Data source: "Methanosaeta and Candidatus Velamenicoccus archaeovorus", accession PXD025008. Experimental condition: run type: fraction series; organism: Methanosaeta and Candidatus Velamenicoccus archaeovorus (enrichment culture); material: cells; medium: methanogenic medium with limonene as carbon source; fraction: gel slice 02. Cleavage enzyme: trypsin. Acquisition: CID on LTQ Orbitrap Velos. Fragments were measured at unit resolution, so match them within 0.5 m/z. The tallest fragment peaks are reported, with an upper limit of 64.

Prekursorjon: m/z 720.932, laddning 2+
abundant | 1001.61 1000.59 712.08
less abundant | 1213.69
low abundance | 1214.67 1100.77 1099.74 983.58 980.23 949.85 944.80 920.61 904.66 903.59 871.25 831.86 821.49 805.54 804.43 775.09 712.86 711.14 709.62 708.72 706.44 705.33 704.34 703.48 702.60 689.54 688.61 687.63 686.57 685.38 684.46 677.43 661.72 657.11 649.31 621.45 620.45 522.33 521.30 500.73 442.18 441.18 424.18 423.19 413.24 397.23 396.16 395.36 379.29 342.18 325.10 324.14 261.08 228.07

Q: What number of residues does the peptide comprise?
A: Residue count: 13.

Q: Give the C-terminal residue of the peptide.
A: It is lysine (K).

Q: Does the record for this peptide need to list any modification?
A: No, nothing to report.

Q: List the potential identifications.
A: QVNVPAIVVFLNK
Match confidence: 99%

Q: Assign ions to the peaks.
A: 325.10 b3-NH3 | 342.18 b3 | 423.19 b4-H2O | 424.18 b4-NH3 | 441.18 b4 | 442.18 b4 13C | 500.73 y9++ | 620.45 y5 | 621.45 y5 13C | 705.33 b7-NH3 | 706.44 b7-NH3 13C | 712.08 precursor-H2O++ | 821.49 b8 | 1000.59 y9 | 1001.61 y9 13C | 1099.74 y10 | 1100.77 y10 13C | 1213.69 y11 | 1214.67 y11 13C

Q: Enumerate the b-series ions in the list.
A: b3, b4 and b8.